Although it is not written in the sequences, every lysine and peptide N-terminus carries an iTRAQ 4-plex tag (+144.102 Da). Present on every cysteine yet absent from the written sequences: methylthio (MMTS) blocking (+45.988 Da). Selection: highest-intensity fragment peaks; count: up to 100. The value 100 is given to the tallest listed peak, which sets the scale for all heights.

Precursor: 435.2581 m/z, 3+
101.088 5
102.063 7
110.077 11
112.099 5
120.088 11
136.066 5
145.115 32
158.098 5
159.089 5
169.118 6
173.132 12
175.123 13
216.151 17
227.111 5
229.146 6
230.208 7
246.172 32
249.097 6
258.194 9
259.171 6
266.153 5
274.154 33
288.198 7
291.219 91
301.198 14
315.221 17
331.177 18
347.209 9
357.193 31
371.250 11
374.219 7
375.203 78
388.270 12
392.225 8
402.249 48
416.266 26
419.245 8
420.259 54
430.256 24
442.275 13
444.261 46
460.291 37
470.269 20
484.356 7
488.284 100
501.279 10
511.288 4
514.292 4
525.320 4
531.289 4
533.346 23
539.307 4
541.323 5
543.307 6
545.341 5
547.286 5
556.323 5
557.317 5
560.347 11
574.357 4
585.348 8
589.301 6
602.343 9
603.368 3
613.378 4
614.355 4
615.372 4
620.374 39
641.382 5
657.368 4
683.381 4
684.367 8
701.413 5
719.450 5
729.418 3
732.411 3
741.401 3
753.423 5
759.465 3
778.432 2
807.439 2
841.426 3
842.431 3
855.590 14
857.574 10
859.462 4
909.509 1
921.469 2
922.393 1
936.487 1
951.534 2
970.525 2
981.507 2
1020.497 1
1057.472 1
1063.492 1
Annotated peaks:
  291.219 y1 +K
  420.259 y2 +E
  533.346 y3 +L
  620.374 y4 +S
  719.450 y5 +V
  274.154 b1 +E
  375.203 b2 +T
  488.284 b3 +I
  585.348 b4 +P
  402.249 y2-H2O
  357.193 b2-H2O
  470.269 b3-H2O
  753.423 b6-H2O
  347.209 a2
  460.291 a3
First choice: ETIPVSLEK (0.99)
PTMs: only the fixed ones; Monoisotopic mass: 1302.7639 Da; Matched intensity: 49%; Bond coverage: 8 of 8; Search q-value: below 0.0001; Protein: DNA gyrase subunit A (gyrA, A0A077CYA0); Residues: 7-15; Protein's organism: Acidithiobacillus ferrooxidans

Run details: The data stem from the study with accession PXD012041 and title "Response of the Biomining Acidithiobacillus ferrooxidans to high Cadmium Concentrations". Source species: Acidithiobacillus ferrooxidans ATCC 53993. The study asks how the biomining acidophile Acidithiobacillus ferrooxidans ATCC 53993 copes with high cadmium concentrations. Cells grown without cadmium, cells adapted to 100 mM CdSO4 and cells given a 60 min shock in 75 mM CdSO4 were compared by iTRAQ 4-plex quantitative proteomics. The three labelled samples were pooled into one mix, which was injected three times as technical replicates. Experimental condition: strain: ATCC 53993; material: cells; itraq mix: control (114), adapted to 100 mM CdSO4 (115), 60 min shock in 75 mM CdSO4 (116). Digestion: trypsin. The mass spectrometer used for acquisition was TripleTOF 5600.